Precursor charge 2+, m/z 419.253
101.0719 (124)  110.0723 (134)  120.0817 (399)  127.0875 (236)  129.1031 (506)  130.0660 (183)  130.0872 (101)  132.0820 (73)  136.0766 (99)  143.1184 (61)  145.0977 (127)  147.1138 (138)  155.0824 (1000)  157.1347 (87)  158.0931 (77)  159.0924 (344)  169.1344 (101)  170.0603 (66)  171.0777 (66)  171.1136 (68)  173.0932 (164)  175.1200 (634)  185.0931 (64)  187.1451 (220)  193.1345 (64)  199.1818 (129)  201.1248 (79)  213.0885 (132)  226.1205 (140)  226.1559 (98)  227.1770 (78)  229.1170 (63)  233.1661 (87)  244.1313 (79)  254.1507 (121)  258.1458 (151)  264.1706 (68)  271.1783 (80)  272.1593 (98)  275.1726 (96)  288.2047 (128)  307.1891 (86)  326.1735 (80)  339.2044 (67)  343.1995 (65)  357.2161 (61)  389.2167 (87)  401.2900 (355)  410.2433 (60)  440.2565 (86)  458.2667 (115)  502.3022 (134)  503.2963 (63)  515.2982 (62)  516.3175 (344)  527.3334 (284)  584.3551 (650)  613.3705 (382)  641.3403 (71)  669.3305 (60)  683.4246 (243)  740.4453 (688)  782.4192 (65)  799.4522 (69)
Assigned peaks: y1 (175.1200), y5 (527.3334), y5 2+ (264.1706), y6 (584.3551), y7 (683.4246), y8 (740.4453), b2 (155.0824), b3 (254.1507), y1-NH3 (158.0931), a2 (127.0875), a3 (226.1559), p-H2O 2+ (410.2433), int. GPA (226.1205), int. GPAL (339.2044)
Top candidate: PGVGPALAR
Posterior probability: 0.98
Intensity explained: 40%
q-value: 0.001
Protein: Mitochondrial thiamine pyrophosphate carrier 1 (CRC1, Q5A967)
Location: 253-261
Species: Candida albicans
Cleavage: one end was not made by the enzyme
Residues whose order the peaks leave open: P5-A8

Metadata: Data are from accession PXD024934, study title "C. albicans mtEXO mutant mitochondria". The sample under study is from Candida albicans. Sample details: material: isolated mitochondria; extract: FASP trypsin digest. The protease here was trypsin. Instrument and fragmentation method: LTQ Orbitrap Elite, HCD.